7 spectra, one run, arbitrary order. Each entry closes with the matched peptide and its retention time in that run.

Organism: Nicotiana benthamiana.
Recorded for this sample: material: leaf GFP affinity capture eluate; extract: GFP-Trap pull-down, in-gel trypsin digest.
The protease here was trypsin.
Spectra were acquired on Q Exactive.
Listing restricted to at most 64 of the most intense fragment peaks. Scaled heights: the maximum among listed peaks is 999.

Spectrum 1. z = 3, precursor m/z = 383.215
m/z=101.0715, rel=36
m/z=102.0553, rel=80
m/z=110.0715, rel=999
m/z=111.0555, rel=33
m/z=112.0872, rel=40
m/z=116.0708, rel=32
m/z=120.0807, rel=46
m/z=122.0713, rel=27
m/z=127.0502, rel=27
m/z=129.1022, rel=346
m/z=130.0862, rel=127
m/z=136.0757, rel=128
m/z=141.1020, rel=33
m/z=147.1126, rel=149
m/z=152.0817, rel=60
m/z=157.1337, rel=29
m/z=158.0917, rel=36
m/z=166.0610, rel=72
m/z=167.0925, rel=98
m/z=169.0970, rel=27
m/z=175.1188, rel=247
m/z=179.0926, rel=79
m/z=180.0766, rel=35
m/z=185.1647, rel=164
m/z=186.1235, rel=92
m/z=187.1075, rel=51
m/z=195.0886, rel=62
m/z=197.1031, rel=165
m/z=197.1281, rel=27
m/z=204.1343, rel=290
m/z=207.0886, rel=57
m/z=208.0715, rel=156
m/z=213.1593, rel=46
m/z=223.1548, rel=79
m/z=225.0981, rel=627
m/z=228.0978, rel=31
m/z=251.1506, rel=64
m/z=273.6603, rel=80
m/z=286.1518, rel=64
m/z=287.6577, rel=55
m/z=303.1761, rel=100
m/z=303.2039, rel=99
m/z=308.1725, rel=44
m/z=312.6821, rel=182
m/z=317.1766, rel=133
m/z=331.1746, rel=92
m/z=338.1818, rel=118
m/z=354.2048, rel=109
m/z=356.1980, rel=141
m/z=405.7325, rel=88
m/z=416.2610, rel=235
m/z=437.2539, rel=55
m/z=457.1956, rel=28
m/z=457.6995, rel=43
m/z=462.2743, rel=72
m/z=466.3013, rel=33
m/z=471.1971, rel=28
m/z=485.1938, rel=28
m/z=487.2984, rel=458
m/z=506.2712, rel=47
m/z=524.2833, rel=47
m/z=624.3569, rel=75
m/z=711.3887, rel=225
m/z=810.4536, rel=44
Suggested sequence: SHIVSHAIQR (very high, 99%)
Marked peaks: 110.0715 is immonium H | 225.0981 is b2 | 487.2984 is y4 | 175.1188 is y1 | 416.2610 is y3 | 711.3887 is y6 | 312.6821 is y5^2 | 197.1031 is a2 | 185.1647 is IV-CO internal | 356.1980 is y6^2 | 338.1818 is b3 | 354.2048 is y9^3 | 303.1761 is y2 | 331.1746 is b6^2 | 405.7325 is y7^2 | 223.1548 is HI-CO internal | 624.3569 is y5 | 462.2743 is y8^2 | 286.1518 is y2-NH3 | 251.1506 is HI internal | 207.0886 is b2-H2O | 437.2539 is b4 | 187.1075 is VS internal | 524.2833 is b5 | 506.2712 is b5-H2O | 213.1593 is IV internal | 810.4536 is y7 | 112.0872 is immonium R-NH3 | 101.0715 is immonium Q | 158.0917 is y1-NH3 | 169.0970 is VS-H2O internal
Recorded at 13.4 min

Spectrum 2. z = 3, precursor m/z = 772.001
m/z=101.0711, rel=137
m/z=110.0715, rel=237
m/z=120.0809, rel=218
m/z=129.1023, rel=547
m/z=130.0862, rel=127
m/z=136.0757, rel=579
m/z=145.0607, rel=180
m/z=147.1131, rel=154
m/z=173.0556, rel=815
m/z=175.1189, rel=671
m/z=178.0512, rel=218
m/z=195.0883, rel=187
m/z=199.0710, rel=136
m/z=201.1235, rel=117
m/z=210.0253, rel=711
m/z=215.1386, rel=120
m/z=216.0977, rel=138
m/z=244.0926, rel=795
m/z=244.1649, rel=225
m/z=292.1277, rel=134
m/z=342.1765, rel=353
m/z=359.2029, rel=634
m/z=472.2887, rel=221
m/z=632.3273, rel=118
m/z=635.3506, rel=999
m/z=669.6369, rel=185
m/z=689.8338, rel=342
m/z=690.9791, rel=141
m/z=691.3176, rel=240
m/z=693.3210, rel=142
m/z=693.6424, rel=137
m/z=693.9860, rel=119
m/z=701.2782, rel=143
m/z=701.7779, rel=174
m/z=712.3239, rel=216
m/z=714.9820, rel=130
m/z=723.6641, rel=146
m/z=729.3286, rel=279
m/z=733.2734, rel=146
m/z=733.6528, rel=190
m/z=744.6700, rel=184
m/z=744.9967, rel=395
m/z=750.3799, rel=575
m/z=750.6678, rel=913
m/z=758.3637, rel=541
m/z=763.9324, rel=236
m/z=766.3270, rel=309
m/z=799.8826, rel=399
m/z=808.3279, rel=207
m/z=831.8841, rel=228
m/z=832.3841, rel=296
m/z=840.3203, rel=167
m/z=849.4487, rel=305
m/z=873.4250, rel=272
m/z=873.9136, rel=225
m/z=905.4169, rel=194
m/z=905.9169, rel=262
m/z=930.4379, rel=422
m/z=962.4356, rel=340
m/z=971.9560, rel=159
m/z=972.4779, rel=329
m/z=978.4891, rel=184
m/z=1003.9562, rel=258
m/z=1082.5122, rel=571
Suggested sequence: DGAM(ox)NFM(ox)HRDEEVDYLPSR (very high, 99%)
Marked peaks: 635.3506 is y5 | 750.6678 is parent-CH4SO^3 | 173.0556 is b2 | 244.0926 is b3 | 175.1189 is y1 | 359.2029 is y3 | 136.0757 is immonium Y | 750.3799 is y6 | 758.3637 is y12^2 | 930.4379 is y15-CH4SO^2 | 799.8826 is y13-CH4SO^2 | 342.1765 is y3-NH3 | 689.8338 is y11^2 | 962.4356 is y15^2 | 766.3270 is parent-NH3^3 | 849.4487 is y7 | 832.3841 is y13^2 iso1 | 905.9169 is y14^2 iso1 | 110.0715 is immonium H | 831.8841 is y13^2 | 472.2887 is y4 | 120.0809 is immonium F | 905.4169 is y14^2 | 733.6528 is y18^3 | 978.4891 is y8 | 145.0607 is a2 | 840.3203 is b14^2 | 733.2734 is b12^2 | 216.0977 is a3
Recorded at 30.0 min

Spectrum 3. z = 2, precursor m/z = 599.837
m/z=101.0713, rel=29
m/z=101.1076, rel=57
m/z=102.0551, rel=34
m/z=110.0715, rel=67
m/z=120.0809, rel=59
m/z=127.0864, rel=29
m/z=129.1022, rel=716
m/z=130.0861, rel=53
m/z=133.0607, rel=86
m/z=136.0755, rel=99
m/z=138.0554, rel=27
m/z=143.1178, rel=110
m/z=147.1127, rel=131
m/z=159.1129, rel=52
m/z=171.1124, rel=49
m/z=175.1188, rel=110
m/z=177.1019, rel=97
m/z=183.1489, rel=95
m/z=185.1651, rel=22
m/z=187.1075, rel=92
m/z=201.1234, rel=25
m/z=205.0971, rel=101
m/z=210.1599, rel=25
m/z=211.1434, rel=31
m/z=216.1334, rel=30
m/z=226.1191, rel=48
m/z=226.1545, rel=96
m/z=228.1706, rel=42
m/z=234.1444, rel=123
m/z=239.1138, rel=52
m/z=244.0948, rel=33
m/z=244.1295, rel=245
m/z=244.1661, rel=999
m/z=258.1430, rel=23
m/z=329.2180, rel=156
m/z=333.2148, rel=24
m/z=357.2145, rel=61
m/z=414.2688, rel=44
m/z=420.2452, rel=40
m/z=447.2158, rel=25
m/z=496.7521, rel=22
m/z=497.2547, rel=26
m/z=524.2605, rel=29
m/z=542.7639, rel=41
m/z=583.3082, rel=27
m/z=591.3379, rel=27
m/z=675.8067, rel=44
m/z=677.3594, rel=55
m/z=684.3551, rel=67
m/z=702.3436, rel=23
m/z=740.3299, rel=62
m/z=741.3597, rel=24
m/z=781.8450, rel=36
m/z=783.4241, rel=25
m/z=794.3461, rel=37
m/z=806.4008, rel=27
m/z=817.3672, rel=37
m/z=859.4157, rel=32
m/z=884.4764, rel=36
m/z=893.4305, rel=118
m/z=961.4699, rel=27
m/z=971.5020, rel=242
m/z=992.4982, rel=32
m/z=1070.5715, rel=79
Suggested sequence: KVSTVTYSVSK (very high, 99%)
Marked peaks: 129.1022 is y1-H2O | 971.5020 is y9 | 147.1127 is y1 | 234.1444 is y2 | 136.0755 is immonium Y | 1070.5715 is y10 | 684.3551 is y6 | 101.1076 is a1 | 130.0861 is y1-NH3 | 228.1706 is b2 | 420.2452 is y4 | 884.4764 is y8 | 211.1434 is b2-NH3 | 216.1334 is y2-H2O | 583.3082 is y5 | 210.1599 is b2-H2O | 783.4241 is y7 | 333.2148 is y3
Recorded at 17.4 min

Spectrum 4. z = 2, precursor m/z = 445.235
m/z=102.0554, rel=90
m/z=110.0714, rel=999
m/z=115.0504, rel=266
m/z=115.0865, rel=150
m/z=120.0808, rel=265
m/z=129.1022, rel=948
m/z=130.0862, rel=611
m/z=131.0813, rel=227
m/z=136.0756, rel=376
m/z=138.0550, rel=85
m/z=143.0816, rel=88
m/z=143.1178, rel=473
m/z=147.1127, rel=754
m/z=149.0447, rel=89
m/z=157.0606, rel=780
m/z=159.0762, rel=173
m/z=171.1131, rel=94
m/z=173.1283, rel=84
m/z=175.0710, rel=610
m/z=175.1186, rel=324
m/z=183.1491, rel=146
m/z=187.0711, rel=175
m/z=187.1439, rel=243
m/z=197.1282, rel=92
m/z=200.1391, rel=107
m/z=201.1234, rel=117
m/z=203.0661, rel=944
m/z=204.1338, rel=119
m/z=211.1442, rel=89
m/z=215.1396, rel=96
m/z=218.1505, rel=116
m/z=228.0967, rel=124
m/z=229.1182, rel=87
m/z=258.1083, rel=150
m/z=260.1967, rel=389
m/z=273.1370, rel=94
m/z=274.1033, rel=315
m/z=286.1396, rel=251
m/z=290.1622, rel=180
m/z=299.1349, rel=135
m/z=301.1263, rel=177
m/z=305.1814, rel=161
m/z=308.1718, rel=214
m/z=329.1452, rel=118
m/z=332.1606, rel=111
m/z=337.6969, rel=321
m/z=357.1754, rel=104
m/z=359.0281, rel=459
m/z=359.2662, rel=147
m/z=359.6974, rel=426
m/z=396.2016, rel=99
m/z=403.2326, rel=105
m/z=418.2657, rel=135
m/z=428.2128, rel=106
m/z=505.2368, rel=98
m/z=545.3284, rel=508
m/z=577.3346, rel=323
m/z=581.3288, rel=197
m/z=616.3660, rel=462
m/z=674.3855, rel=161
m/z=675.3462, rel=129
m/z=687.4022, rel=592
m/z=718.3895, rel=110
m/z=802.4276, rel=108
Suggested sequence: SDAAGEVLK (very high, 99%)
Marked peaks: 129.1022 is y1-H2O | 203.0661 is b2 | 147.1127 is y1 | 130.0862 is y1-NH3 | 175.0710 is a2 | 687.4022 is y7 | 545.3284 is y5 | 616.3660 is y6 | 260.1967 is y2 | 274.1033 is b3 | 286.1396 is GEV internal | 258.1083 is DAA internal | 359.2662 is y3 | 329.1452 is AAGE internal | 802.4276 is y8 | 357.1754 is AGEV internal | 102.0554 is immonium E
Recorded at 19.1 min

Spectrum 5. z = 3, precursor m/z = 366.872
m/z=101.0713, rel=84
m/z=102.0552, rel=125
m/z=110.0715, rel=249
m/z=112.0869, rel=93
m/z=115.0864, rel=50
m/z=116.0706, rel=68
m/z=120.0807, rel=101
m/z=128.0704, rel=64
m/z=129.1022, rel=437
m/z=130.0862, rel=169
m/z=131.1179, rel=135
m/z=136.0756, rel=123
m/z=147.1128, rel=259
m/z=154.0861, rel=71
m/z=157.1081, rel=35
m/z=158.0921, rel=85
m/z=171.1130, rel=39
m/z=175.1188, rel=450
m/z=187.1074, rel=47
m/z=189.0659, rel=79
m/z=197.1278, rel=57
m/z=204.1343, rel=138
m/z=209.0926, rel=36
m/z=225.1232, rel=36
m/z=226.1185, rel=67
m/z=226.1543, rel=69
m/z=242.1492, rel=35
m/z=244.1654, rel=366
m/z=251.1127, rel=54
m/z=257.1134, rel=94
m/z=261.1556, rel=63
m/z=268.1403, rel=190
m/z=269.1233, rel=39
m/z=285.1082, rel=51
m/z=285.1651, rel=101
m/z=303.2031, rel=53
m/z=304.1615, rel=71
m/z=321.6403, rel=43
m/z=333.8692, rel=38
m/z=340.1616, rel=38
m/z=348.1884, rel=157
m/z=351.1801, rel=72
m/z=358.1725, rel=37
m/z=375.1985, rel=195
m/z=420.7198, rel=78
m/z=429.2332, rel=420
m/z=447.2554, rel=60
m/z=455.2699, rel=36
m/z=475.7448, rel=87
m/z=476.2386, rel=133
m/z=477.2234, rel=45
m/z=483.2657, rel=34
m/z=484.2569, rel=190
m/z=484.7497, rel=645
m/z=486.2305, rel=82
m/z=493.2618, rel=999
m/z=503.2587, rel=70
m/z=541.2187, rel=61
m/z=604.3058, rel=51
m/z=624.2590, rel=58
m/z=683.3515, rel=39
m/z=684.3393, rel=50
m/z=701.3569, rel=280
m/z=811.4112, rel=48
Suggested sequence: LQRPTQAER (very high, 99%)
Marked peaks: 493.2618 is y8^2 | 484.7497 is y8-NH3^2 | 175.1188 is y1 | 429.2332 is y7^2 | 701.3569 is y6 | 375.1985 is y3 | 484.2569 is y8-H2O^2 | 102.0552 is immonium E | 285.1651 is QR internal | 112.0869 is immonium R-NH3 | 158.0921 is y1-NH3 | 101.0713 is immonium Q | 486.2305 is y4-NH3 | 420.7198 is y7-NH3^2 | 351.1801 is y6^2 | 304.1615 is y2 | 503.2587 is y4 | 604.3058 is y5 | 683.3515 is y6-H2O | 358.1725 is y3-NH3 | 225.1232 is b2-NH3 | 242.1492 is b2 | 157.1081 is y1-H2O | 483.2657 is QRPT internal
Recorded at 11.6 min

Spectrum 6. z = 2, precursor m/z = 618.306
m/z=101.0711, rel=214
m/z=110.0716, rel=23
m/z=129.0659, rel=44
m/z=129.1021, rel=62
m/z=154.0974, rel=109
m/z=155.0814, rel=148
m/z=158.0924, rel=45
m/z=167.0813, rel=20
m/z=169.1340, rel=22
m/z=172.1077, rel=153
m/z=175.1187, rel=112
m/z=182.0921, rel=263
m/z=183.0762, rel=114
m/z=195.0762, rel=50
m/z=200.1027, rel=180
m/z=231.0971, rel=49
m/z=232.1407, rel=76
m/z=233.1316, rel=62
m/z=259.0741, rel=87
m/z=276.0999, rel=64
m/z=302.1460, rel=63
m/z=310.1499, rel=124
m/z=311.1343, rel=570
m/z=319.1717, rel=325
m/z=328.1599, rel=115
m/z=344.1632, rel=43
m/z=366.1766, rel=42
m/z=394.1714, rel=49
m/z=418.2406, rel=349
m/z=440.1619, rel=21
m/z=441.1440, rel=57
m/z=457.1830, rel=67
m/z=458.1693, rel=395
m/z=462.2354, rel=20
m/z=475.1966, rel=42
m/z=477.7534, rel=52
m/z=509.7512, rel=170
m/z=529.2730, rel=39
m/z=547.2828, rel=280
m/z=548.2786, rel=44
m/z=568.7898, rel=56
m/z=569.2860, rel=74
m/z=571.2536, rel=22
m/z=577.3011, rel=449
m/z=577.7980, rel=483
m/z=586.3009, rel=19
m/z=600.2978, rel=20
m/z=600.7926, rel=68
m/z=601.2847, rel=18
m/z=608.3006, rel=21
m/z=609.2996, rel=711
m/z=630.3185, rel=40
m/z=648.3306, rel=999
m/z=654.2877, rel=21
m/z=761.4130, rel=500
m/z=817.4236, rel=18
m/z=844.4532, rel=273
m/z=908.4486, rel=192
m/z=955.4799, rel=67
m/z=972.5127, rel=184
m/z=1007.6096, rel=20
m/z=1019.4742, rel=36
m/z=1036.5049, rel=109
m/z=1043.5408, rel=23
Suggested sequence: QAQM(ox)ITEVSGR (very high, 99%)
Marked peaks: 648.3306 is y6 | 609.2996 is parent-H2O^2 | 311.1343 is b3-NH3 | 761.4130 is y7 | 458.1693 is b4-NH3 | 418.2406 is y4 | 319.1717 is y3 | 547.2828 is y5 | 844.4532 is y8-CH4SO | 182.0921 is b2-H2O | 101.0711 is a1 | 908.4486 is y8 | 972.5127 is y9-CH4SO | 200.1027 is b2 | 509.7512 is y9-H2O^2 | 172.1077 is a2 | 310.1499 is b3-H2O | 328.1599 is b3 | 183.0762 is b2-NH3 | 175.1187 is y1 | 1036.5049 is y9 | 232.1407 is y2 | 457.1830 is b4-H2O | 276.0999 is QM(ox) internal | 302.1460 is y3-NH3 | 231.0971 is TE internal | 158.0924 is y1-NH3 | 475.1966 is b4 | 630.3185 is y6-H2O | 529.2730 is y5-H2O | 1019.4742 is y9-NH3 | 1043.5408 is y10-CH4SO | 571.2536 is b5-NH3
Recorded at 18.9 min

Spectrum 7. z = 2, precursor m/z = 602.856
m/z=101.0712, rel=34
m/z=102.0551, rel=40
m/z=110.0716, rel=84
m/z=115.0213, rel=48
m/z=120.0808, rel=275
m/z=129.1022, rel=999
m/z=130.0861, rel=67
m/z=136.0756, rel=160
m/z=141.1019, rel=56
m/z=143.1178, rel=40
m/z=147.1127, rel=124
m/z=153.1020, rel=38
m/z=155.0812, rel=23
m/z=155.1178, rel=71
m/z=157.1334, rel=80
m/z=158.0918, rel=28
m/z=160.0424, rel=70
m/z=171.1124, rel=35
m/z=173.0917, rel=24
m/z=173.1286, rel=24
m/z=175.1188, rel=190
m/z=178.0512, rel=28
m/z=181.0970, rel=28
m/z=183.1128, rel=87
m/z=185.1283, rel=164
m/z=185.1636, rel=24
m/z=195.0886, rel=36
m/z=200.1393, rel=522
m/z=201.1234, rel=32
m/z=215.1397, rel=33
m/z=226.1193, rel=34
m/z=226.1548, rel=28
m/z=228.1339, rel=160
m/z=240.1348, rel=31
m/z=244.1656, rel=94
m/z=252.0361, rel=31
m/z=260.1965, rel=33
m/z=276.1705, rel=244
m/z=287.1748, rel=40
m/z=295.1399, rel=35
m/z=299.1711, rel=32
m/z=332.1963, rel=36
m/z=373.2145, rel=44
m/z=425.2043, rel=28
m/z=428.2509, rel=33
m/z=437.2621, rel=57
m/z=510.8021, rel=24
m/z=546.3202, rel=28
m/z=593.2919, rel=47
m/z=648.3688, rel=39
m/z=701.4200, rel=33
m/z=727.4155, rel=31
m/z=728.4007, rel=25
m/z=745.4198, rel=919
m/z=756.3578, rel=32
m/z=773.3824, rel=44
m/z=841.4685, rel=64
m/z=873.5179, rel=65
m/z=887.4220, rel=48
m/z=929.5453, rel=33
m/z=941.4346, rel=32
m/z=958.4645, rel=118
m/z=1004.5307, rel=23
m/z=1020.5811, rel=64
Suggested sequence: IAFKPTSTIAR (very high, 99%)
Marked peaks: 745.4198 is b7 | 120.0808 is immonium F | 175.1188 is y1 | 185.1283 is b2 | 157.1334 is a2 | 873.5179 is y8 | 1020.5811 is y9 | 437.2621 is y8^2 | 373.2145 is b7^2 | 648.3688 is y6 | 332.1963 is b3 | 428.2509 is y8-H2O^2 | 727.4155 is b7-H2O | 546.3202 is y10^2 | 158.0918 is y1-NH3 | 728.4007 is b7-NH3 | 510.8021 is y9^2
Recorded at 25.2 min